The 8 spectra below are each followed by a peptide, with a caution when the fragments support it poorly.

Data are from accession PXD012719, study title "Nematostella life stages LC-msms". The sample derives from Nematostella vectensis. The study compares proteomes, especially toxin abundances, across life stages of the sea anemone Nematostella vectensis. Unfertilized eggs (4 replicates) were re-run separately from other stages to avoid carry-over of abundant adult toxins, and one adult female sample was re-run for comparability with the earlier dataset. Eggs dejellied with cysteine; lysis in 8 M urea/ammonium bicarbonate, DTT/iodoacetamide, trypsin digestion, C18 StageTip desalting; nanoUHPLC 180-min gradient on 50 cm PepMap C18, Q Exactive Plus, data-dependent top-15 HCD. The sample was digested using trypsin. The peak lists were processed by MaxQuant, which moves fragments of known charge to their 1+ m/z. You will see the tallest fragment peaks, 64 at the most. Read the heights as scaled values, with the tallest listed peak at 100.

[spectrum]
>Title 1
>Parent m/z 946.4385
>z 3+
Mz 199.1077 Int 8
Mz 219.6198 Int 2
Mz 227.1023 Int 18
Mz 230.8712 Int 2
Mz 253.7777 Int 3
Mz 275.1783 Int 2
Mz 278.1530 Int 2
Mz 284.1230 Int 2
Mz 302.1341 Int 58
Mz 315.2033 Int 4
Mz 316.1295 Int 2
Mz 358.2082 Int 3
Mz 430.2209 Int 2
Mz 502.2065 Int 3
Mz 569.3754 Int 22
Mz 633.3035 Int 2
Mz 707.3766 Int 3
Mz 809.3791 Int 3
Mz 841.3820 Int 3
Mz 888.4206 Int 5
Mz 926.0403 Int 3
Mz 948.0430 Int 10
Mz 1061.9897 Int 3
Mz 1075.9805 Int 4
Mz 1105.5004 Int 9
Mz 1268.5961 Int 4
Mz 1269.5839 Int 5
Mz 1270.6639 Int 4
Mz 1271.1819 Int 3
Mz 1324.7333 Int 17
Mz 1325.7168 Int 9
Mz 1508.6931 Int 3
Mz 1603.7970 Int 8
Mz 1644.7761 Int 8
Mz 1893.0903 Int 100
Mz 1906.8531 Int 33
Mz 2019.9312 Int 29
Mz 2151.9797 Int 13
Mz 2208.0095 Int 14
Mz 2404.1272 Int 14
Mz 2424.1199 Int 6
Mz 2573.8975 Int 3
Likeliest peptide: IASNIAHDEGWLAEHMMIMGLTNPEG
Confidence: 90%
Elemental formula: C122H189N33O39S3; Calculated mass: 2836.2983 Da; Error: -1.6 ppm; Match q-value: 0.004; Neutral mass: 2836.294 Da; Order not shown by the fragments: I1-H7, D8-H15, L21-N23, P24-G26
Annotated peaks:
y3: 302.1341
b17: 1906.8531
b18: 2019.9312
b22-H2O: 2404.1272
b20: 2208.0095
b15: 1644.7761
b16(2+): 888.4206
b23(2+): 1268.5961
b19(2+): 1075.9805
b7: 707.3766
y3-H2O: 284.1230

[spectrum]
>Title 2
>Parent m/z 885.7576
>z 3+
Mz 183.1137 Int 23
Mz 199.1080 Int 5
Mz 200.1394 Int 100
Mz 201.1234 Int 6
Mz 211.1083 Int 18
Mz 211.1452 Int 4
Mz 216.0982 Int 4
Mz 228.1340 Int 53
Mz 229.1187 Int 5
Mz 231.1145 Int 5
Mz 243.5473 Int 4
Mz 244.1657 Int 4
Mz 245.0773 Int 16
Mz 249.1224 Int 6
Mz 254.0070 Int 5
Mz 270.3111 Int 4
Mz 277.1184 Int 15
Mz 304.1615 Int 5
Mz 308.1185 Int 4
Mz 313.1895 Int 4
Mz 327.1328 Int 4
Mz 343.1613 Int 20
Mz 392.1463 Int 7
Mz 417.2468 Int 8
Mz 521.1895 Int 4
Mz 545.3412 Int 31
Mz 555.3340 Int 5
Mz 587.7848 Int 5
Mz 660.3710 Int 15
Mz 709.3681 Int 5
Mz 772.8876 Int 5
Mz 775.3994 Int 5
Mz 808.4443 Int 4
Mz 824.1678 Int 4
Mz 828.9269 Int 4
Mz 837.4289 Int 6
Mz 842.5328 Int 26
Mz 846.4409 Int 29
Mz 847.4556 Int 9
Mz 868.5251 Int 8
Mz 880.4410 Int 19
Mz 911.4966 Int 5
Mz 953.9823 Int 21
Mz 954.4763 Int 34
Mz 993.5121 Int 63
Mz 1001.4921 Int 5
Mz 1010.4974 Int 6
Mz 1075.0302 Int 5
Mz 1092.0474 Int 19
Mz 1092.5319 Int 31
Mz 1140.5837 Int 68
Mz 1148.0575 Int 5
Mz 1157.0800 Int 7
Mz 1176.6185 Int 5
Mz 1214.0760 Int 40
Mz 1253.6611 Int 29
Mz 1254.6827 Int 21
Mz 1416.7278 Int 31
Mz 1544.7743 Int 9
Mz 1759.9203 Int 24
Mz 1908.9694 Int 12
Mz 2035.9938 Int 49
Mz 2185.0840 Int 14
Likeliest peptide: NLDEFEFSQQYLFFWDKIER as its M+1 isotope
Confidence: 99%
Elemental formula: C126H172N28O36; Calculated mass: 2653.2489 Da; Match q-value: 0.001; Neutral mass: 2654.251 Da (M+1 peak); Order not shown by the fragments: N1-L2, S8-Q9, E19-R20
Annotated peaks:
a2: 200.1394
y8: 1140.5837
y7: 993.5121
b2: 228.1340
y15: 2035.9938
y18(2+): 1214.0760
y14(2+) isotope: 954.4763
y10: 1416.7278
y4: 545.3412
y9: 1253.6611
y6: 846.4409
y14(2+): 953.9823
b3: 343.1613
y13(2+): 880.4410
y16(2+): 1092.0474
b2-NH3: 211.1083
internal DE: 245.0773
internal EF: 277.1184
y5: 660.3710
y11: 1544.7743
y3: 417.2468
internal DEF: 392.1463
internal EF-CO: 249.1224
internal LD-CO: 201.1234
y2: 304.1615
y17-NH3(2+): 1148.0575
y11(2+): 772.8876
internal LD: 229.1187
internal DEFE: 521.1895
internal SQ: 216.0982

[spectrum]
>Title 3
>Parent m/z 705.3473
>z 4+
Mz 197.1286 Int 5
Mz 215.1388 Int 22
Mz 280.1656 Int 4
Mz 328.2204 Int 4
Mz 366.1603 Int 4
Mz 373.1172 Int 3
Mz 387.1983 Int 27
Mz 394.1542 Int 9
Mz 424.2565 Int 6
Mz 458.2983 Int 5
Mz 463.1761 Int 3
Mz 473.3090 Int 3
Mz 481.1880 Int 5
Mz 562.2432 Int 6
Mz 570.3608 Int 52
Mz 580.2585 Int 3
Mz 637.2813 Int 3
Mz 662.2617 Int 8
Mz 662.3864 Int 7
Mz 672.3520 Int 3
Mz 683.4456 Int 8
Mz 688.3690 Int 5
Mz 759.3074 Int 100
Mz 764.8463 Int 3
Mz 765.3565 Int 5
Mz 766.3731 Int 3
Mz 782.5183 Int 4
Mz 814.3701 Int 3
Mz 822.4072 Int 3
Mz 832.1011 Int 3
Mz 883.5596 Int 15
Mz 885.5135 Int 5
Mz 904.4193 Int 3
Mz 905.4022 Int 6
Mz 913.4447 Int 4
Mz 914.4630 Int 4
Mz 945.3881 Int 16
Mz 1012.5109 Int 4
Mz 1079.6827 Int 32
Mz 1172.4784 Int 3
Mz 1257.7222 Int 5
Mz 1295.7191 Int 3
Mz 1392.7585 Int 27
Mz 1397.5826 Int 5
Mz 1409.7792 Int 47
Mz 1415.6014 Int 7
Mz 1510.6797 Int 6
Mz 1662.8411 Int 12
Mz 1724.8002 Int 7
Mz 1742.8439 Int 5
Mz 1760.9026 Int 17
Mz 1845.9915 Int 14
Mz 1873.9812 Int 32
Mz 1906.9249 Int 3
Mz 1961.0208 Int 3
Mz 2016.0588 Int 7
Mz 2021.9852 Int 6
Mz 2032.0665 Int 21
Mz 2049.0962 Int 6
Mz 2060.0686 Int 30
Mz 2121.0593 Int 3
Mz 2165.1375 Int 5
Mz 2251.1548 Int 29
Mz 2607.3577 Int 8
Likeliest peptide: C(pyrocam)LHSVGKPLKEGEKDVLWPC(cam)DPDR
Confidence: 40%
Neutral mass: 2817.360 Da
Annotated peaks:
y6: 759.3074
b17: 1873.9812
b18: 2060.0686
y3: 387.1983
a18: 2032.0665
b16: 1760.9026
y7: 945.3881
a17: 1845.9915
b3: 394.1542
y5: 662.2617
b5-H2O: 562.2432
b4: 481.1880
y15-H2O(2+): 913.4447
a3: 366.1603
internal PC(cam)D: 373.1172
b15-H2O(2+): 822.4072
b5: 580.2585
b4-H2O: 463.1761
b6: 637.2813

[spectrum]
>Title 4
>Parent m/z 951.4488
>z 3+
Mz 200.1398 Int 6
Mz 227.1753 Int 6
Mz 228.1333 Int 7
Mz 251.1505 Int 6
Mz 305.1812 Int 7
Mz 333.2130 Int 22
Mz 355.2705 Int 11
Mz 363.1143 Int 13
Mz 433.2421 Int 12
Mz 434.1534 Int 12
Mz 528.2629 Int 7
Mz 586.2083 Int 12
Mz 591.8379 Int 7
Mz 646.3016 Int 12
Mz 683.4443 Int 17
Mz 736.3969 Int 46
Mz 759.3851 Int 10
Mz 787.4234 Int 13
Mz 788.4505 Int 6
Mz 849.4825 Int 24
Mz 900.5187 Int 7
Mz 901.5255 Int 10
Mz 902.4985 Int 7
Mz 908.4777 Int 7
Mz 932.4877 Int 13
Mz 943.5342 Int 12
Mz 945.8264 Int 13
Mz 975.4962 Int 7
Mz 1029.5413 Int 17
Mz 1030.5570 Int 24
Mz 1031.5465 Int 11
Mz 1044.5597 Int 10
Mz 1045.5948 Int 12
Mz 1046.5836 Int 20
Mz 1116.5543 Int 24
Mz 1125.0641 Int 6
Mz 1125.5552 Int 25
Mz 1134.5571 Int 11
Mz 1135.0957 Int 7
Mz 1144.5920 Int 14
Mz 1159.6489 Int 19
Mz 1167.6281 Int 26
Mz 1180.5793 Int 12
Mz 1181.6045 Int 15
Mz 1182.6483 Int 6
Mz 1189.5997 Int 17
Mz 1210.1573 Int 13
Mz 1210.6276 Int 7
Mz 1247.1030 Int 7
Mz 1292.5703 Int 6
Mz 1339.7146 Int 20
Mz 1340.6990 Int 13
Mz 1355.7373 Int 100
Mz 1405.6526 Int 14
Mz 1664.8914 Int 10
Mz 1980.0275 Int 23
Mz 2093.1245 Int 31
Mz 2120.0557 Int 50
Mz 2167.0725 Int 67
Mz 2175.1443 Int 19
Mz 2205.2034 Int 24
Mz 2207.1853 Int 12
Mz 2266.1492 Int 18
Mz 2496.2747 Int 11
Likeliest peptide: ASSDNQETNWEHIGTFNALGFVQASK as its M+1 isotope
Confidence: 85%
Elemental formula: C124H183N35O43; Calculated mass: 2850.3209 Da; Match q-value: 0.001; Neutral mass: 2851.325 Da (M+1 peak); Order not shown by the fragments: A1-Q6, T8-I13, G14-A18, G20-V22, A24-K26
Annotated peaks:
y19: 2120.0557
y7: 736.3969
y20-NH3(2+): 1116.5543
y8: 849.4825
y13: 1339.7146
y21-NH3(2+): 1180.5793
b6-NH3: 586.2083
y4: 433.2421
y3: 305.1812
y9-H2O: 902.4985
y20(2+): 1125.0641

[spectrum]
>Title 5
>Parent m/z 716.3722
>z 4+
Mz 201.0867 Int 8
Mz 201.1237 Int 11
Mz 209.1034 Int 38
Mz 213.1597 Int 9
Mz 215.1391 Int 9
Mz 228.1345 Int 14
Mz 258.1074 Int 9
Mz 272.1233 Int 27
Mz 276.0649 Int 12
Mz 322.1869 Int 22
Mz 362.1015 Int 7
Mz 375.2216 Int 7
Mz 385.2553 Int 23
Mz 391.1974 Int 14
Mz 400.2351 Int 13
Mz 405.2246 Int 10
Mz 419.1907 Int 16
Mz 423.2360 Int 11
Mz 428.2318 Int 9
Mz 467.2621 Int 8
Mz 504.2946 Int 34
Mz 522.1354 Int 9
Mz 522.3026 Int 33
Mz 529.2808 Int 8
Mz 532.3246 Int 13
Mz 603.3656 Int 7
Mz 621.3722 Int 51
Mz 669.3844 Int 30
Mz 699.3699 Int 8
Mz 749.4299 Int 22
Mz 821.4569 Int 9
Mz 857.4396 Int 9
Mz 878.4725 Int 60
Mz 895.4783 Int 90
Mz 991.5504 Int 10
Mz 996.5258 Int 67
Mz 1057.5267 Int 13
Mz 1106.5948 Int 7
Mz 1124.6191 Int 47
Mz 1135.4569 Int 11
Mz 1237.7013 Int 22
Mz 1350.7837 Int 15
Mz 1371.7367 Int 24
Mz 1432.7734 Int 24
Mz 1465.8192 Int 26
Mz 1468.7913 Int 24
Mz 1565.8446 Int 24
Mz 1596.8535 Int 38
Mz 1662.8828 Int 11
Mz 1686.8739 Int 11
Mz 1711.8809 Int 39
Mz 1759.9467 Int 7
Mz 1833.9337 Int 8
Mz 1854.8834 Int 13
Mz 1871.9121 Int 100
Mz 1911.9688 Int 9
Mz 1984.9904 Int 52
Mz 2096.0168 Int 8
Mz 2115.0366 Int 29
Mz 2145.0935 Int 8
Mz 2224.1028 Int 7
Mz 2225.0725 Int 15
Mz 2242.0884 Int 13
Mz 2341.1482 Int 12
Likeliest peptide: AHLTVVQELC(cam)DMDLLKTPEHFPIR
Confidence: 98%
Elemental formula: C127H204N34O37S2; Calculated mass: 2861.4568 Da; Error: +1.0 ppm; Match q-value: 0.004; Neutral mass: 2861.460 Da; Order not shown by the fragments: A1-H2, P18-E19, P22-R24
Annotated peaks:
y15: 1871.9121
y7: 895.4783
y8: 996.5258
b8: 878.4725
y16: 1984.9904
b6: 621.3722
y9: 1124.6191
y14: 1711.8809
y13: 1596.8535
b2: 209.1034
b5-H2O: 504.2946
b5: 522.3026
y5: 669.3844
y12: 1465.8192
y3: 385.2553
b7: 749.4299
y10: 1237.7013
b3: 322.1869
y11: 1350.7837
y18-NH3: 2225.0725
y6-NH3(2+): 391.1974
internal VQ: 228.1345
y18: 2242.0884
y15-NH3: 1854.8834
y4: 532.3246
y17(2+): 1057.5267
y19: 2341.1482
internal C(cam)D: 276.0649
internal TV: 201.1237
b4: 423.2360
b9: 991.5504
b4-H2O: 405.2246
internal C(cam)DMD: 522.1354
internal LT: 215.1391
internal QE: 258.1074
y17-H2O: 2096.0168
y18-H2O: 2224.1028
b6-H2O: 603.3656
internal DMD: 362.1015
b7(2+): 375.2216

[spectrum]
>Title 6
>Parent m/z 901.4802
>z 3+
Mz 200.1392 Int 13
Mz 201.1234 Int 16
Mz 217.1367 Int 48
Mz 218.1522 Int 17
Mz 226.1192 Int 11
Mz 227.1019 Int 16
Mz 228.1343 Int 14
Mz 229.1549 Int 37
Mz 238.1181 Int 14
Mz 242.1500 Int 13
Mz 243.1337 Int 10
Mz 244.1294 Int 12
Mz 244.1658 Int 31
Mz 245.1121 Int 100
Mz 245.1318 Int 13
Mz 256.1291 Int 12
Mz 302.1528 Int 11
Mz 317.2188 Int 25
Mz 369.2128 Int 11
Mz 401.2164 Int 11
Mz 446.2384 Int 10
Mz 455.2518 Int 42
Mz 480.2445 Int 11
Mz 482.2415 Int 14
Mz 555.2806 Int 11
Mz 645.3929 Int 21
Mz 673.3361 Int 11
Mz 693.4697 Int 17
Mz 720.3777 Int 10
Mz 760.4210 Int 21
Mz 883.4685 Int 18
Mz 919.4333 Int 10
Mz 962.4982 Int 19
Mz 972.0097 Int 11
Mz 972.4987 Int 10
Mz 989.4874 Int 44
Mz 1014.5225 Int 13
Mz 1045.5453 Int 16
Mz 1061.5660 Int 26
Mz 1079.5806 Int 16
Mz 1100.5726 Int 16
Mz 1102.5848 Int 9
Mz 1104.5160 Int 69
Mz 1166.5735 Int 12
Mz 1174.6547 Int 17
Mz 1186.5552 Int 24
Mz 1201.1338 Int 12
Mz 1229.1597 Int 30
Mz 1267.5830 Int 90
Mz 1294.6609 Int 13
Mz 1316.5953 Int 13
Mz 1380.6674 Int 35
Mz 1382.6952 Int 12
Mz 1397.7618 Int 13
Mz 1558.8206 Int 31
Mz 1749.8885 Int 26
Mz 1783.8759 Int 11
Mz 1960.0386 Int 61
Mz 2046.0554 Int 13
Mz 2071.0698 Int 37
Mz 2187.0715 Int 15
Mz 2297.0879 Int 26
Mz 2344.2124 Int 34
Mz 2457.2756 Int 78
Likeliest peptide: IMGPTIEPIKQLLYDNDDTNIVAK as its M+1 isotope
Confidence: 99%
Elemental formula: C120H197N29O39S; Calculated mass: 2700.4044 Da; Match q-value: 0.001; Neutral mass: 2701.419 Da (M+1 peak); Order not shown by the fragments: P4-E7, P8-I9, K10-L12, N16-D17, T19-I21, A23-K24
Annotated peaks:
y11: 1267.5830
y22: 2457.2756
y10: 1104.5160
y17: 1960.0386
a2: 217.1367
y9: 989.4874
y18-H2O: 2071.0698
y12: 1380.6674
y22(2+): 1229.1597
y15: 1749.8885
y3: 317.2188
y7: 760.4210
y6: 645.3929
b17-H2O(2+): 962.4982
y2: 218.1522
internal PIKQLL: 693.4697
y2-NH3: 201.1234
internal EP: 227.1019
internal NI: 228.1343
internal GPT-H2O: 238.1181
b5-H2O: 482.2415
y2-H2O: 200.1392
internal QL: 242.1500
y23(2+): 1294.6609
b2: 245.1318
internal GPT: 256.1291
internal GPTI: 369.2128
y17-NH3(2+): 972.0097
b3: 302.1528
internal IE: 243.1337

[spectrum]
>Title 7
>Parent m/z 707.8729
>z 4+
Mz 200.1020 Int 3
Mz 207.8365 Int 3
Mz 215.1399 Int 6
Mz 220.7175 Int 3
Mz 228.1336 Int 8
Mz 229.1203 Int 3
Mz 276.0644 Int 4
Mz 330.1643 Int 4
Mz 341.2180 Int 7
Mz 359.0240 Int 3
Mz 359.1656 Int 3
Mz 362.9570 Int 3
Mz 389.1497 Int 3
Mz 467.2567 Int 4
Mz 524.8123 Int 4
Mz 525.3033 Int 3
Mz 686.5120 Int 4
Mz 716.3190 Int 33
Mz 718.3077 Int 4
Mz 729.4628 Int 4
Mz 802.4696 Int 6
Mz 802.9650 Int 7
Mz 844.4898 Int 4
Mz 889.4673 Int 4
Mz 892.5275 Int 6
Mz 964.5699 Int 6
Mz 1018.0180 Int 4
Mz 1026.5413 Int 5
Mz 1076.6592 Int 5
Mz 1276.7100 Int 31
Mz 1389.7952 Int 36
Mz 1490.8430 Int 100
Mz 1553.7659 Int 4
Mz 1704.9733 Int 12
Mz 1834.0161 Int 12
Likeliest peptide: LDTLC(cam)DLYETLTITQAVIFANTRR as its M+1 isotope
Confidence: 90%
Elemental formula: C124H203N33O40S; Calculated mass: 2826.4586 Da; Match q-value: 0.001; Neutral mass: 2827.462 Da (M+1 peak); Order not shown by the fragments: L1-D2, L4-D6, L7-Y8, T14-R24
Annotated peaks:
y13: 1490.8430
y12: 1389.7952
y11: 1276.7100
y15: 1704.9733
y16: 1834.0161
y14(2+) isotope: 802.9650
internal TL: 215.1399
y14(2+): 802.4696
b6: 718.3077
b3: 330.1643
internal C(cam)D: 276.0644
internal LC(cam)D: 389.1497
internal QA: 200.1020
b2: 229.1203

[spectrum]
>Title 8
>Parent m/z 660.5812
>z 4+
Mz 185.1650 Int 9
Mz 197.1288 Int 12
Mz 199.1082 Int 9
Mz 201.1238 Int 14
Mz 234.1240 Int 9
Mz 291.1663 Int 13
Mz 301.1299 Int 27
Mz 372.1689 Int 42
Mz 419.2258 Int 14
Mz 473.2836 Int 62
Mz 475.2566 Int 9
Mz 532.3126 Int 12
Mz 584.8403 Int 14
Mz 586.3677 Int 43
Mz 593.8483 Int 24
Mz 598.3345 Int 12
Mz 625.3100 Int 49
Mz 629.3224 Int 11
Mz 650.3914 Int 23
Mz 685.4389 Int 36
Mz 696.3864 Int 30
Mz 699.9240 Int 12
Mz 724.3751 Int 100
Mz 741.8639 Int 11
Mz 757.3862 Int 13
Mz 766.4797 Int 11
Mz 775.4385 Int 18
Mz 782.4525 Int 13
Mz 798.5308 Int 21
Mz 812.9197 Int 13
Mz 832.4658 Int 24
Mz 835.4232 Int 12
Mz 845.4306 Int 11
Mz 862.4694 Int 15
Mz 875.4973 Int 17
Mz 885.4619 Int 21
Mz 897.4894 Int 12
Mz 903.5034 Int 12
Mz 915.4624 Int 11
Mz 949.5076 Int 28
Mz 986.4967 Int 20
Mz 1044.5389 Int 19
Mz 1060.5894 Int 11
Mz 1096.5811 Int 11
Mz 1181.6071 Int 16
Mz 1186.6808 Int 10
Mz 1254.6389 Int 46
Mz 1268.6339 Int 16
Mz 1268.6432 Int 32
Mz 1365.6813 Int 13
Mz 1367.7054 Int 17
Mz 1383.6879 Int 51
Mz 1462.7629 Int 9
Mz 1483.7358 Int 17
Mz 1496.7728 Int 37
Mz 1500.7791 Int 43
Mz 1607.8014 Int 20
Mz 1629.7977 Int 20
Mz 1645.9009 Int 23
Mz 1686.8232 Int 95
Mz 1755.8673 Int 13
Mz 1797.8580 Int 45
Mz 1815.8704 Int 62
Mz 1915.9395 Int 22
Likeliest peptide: YHAPVGVVEGFDVSHFDHLIQGSK as its M+1 isotope
Confidence: 99%
Elemental formula: C121H176N32O35; Calculated mass: 2637.2976 Da; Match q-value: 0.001; Neutral mass: 2638.296 Da (M+1 peak); Order not shown by the fragments: Y1-H2, P4-G6, H18-L19, G22-K24
Annotated peaks:
b7: 724.3751
y15: 1686.8232
y16: 1815.8704
b6: 625.3100
y16-H2O: 1797.8580
b3: 372.1689
a7: 696.3864
b2: 301.1299
y14: 1629.7977
y9: 1044.5389
y12: 1367.7054
y10: 1181.6071
y11: 1268.6339
y4: 419.2258
y3: 291.1663
y7: 782.4525
y8: 897.4894
y5: 532.3126
y13(2+): 741.8639